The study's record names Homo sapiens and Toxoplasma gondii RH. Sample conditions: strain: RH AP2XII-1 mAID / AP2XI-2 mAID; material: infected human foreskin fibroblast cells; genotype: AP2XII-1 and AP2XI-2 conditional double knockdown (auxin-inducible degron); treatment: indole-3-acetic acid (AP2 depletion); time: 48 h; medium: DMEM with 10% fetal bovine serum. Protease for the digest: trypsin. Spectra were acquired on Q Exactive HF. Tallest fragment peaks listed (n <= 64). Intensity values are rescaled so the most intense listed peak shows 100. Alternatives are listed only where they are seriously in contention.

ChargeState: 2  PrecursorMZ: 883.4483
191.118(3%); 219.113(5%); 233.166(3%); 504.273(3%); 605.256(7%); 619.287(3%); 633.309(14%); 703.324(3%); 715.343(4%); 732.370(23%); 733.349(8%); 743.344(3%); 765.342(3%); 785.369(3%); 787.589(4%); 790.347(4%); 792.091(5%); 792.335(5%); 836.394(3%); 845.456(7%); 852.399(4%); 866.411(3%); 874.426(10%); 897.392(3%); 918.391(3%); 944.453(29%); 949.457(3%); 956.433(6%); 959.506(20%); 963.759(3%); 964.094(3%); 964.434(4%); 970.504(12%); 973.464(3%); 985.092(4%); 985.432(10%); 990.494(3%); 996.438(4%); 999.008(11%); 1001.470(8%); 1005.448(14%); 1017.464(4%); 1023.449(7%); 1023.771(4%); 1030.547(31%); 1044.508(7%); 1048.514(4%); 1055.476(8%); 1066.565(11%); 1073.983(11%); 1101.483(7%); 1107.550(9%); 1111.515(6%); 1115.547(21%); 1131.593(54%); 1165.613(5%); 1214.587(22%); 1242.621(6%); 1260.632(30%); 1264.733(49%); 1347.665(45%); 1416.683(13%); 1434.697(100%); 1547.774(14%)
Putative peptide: AFISSETANLVEEEVK (very high)
Modifications: none | Chemical formula: C77H124N18O29 | Explained intensity: 50% | Backbone bonds with an ion: 11 of 15 | Organism: Toxoplasma gondii
Fragment ions: 1434.70: y13; 1131.59: y10; 1347.67: y12; 1030.55: y9; 1260.63: y11; 732.37: y6; 959.51: y8; 633.31: y5; 1547.77: y14; 1416.68: y13-H2O; 845.46: y7; 1242.62: y11-H2O; 219.11: b2; 715.34: y6-NH3; 504.27: y4; 191.12: a2